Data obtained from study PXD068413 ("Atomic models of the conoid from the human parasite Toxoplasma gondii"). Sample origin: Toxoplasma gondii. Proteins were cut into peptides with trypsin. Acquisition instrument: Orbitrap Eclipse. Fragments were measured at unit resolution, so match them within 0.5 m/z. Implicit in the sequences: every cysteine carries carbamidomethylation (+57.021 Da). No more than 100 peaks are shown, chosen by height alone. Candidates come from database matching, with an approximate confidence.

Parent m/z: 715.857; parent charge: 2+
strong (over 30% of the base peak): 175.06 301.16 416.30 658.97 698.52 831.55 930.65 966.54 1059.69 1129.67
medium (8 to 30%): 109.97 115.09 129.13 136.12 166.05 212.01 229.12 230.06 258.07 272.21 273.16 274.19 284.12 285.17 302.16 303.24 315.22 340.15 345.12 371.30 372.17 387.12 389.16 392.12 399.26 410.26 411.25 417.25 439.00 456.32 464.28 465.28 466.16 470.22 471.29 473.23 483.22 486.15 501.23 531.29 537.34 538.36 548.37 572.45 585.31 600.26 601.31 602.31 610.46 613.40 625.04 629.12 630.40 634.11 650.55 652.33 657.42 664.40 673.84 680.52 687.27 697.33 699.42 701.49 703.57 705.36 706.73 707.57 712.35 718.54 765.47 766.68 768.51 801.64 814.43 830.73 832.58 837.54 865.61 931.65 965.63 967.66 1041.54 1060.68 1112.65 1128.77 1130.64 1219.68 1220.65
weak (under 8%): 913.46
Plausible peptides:
- GGPCEVNSVDLKR (confidence 99%)
Molecular formula: C58H99N19O21S; Share of listed intensity explained: 37%; Bond coverage: 9 of 12; From protein: Uncharacterized protein (TGME49_235340, S8EWI7); Residues: 303-315; Organism: Toxoplasma gondii; Measured neutral mass: 1429.699 Da; Order taken from the database: N7-S8, D10-L11
Annotation: 175.06 = y1; 303.24 = y2; 531.29 = y4; 630.40 = y5; 831.55 = y7; 930.65 = y8; 1059.69 = y9; 1219.68 = y10; 610.46 = y10++; 658.97 = y11++; 115.09 = b2; 372.17 = b4; 501.23 = b5; 600.26 = b6; 613.40 = y5-NH3; 913.46 = y8-NH3; 483.22 = b5-H2O; 697.33 = b7-NH3; 473.23 = a5; 416.30 = y3 or y7++; 832.58 = y7 isotope; 931.65 = y8 isotope; 1060.68 = y9 isotope; 1220.65 = y10 isotope